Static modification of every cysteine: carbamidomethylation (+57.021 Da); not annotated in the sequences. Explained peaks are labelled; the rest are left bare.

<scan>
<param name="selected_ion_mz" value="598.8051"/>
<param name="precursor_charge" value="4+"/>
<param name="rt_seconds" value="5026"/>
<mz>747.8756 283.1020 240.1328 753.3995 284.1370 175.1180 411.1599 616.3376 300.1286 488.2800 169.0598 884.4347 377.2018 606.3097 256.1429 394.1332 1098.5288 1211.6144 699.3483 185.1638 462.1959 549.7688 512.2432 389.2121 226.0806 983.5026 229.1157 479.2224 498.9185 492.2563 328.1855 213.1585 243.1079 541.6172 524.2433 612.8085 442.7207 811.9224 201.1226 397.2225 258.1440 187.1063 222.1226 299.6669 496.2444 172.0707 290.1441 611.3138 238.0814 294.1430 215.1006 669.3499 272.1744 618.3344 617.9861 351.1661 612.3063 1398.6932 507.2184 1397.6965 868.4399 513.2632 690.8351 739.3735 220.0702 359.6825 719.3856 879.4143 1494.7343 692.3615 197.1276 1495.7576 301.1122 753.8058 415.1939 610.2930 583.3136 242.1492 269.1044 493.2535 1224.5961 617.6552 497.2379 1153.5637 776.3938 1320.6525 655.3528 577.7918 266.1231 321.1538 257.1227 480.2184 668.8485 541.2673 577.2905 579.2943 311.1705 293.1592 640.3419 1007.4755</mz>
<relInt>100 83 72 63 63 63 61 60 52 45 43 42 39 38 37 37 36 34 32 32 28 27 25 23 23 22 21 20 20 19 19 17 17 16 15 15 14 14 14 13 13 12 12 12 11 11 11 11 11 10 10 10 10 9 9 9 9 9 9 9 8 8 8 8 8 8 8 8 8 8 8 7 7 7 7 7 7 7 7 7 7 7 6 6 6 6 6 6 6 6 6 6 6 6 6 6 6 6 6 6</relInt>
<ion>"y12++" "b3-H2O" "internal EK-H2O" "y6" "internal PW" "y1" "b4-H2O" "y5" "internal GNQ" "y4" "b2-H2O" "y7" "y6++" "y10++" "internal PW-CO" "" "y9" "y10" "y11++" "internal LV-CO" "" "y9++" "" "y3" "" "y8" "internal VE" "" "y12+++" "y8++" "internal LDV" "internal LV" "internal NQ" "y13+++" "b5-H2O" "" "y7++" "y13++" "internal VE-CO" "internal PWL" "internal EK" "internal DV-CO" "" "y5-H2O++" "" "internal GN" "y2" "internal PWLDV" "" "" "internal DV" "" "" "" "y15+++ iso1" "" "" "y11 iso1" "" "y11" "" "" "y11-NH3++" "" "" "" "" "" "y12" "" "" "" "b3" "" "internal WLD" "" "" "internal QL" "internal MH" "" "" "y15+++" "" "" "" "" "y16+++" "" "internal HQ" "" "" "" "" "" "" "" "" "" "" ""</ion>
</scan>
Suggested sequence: EGNQLVEKPWLDVMHQVVDR
Conf.: high
Explained intensity: 76% | Backbone bonds with an ion: 16 of 19 | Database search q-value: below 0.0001 | From protein: Putative NADH-quinone oxidoreductase, subunit G (NITMOv2_0163, A0A0K2G6N0) | Position in protein: 303-322

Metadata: The sample under study is from Nitrospira moscoviensis. The proteins were cleaved with trypsin. Recorded on Q Exactive.